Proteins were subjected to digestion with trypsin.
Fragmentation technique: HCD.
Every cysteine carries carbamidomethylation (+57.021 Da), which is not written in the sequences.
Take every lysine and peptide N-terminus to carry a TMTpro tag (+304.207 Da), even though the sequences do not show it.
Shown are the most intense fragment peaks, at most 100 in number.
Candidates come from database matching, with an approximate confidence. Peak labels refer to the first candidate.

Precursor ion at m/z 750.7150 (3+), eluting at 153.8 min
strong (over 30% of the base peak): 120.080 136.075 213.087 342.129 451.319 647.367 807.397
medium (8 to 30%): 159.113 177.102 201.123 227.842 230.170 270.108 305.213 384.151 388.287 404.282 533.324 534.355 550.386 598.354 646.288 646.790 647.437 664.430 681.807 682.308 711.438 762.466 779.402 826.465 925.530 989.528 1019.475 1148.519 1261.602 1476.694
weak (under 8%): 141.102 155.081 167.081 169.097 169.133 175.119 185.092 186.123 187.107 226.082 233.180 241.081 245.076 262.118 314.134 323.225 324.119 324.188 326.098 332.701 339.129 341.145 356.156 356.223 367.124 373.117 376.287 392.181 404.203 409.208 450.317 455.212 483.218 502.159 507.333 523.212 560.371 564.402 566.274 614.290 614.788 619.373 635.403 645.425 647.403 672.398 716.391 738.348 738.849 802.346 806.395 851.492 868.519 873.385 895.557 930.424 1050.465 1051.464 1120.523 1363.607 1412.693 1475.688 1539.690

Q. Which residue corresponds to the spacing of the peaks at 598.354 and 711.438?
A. The interval measures 113.084 and matches leucine or isoleucine (L/I), residue mass 113.084.

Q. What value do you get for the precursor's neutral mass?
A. Multiplying (m/z − 1.00728) by 3 gives a neutral mass of 2249.123 Da.

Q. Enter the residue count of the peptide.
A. A total of 13 residues.

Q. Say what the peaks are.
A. 451.319 = y1, 598.354 = y2, 711.438 = y3, 356.223 = y3(2+), 826.465 = y4, 989.528 = y5, 404.282 = b1, 533.324 = b2, 647.367 = b3, 807.397 = b4, 1019.475 = b6, 1148.519 = b7, 1261.602 = b8, 1539.690 = b10, 534.355 = y2-CH4SO, 647.437 = y3-CH4SO, 762.466 = y4-CH4SO, 925.530 = y5-CH4SO, 376.287 = a1, 619.373 = a3, 779.402 = a4, 1120.523 = a7, 324.119 = internal PDE-H2O, 342.129 = internal PDE, 373.117 = internal CPD, 392.181 = internal LYD, 455.212 = internal PDEL, 502.159 = internal CPDE, 136.075 = immonium Y, 305.213 = whole tag

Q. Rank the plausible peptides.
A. VENCPDELYDIM(ox)K (near certain, 99%)

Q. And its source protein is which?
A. Tyrosine-protein kinase Lyn (LYN, P07948), residues 465 to 477.

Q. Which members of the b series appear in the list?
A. b1, b2, b3, b4, b6, b7, b8 and b10.

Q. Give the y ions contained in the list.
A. y1, y2, y3, y4 and y5.